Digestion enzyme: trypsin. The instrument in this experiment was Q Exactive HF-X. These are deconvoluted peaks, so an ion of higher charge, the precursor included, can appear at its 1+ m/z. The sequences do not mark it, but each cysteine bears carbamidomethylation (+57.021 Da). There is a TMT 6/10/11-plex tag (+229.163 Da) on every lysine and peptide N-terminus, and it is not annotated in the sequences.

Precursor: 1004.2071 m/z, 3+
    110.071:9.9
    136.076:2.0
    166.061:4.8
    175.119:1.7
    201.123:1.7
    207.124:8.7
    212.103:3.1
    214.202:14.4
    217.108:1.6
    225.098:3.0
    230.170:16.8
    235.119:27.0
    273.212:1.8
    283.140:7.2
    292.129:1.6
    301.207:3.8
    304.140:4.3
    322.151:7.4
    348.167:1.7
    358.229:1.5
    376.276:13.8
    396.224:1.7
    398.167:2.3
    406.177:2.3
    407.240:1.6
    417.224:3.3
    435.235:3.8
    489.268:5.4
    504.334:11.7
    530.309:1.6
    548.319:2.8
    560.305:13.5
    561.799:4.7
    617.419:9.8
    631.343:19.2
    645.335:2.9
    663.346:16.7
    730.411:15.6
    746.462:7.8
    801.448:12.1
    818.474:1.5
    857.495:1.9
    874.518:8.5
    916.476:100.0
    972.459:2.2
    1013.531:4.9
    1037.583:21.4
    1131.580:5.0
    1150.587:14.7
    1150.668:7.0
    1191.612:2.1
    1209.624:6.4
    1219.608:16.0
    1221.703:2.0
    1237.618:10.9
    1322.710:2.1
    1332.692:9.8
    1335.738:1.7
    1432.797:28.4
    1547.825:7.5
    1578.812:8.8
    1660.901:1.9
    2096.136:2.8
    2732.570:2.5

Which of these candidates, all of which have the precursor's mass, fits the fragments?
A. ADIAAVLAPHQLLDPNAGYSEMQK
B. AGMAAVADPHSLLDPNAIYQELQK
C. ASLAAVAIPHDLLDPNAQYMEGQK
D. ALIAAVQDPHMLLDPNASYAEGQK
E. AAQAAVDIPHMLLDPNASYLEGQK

Candidate B, AGMAAVADPHSLLDPNAIYQELQK. Matched fragment ions of the b and y series: 3 for A, 24 for B, 4 for C, 3 for D and 3 for E.

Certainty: 0.99
Fragment ions: H immonium at 110.071 | Y immonium at 136.076 | int SL at 201.123 | int PH-CO at 207.124 | int PN at 212.103 | int HS at 225.098 | whole tag at 230.170 | int PH at 235.119 | a1 at 273.212 | int PNA at 283.140 | int YQ at 292.129 | b1 at 301.207 | int PHS-H2O at 304.140 | int PHS at 322.151 | b2 at 358.229 | y1 at 376.276 | int PNAI at 396.224 | int DPNA at 398.167 | int PHSL at 435.235 | b3 at 489.268 | y2 at 504.334 | int PHSLL at 548.319 | b4 at 560.305 | y3 at 617.419 | b5 at 631.343 | int PHSLLD at 663.346 | b6 at 730.411 | y4 at 746.462 | b7 at 801.448 | y5-NH3 at 857.495 | y5 at 874.518 | b8 at 916.476 | b9 at 1013.531 | y6 at 1037.583 | b10 at 1150.587 | y7 at 1150.668 | a11 at 1209.624 | b11-H2O at 1219.608 | y8 at 1221.703 | b11 at 1237.618 | b12-H2O at 1332.692 | y9 at 1335.738 | y10 at 1432.797 | y11 at 1547.825 | b14 at 1578.812 | y12 at 1660.901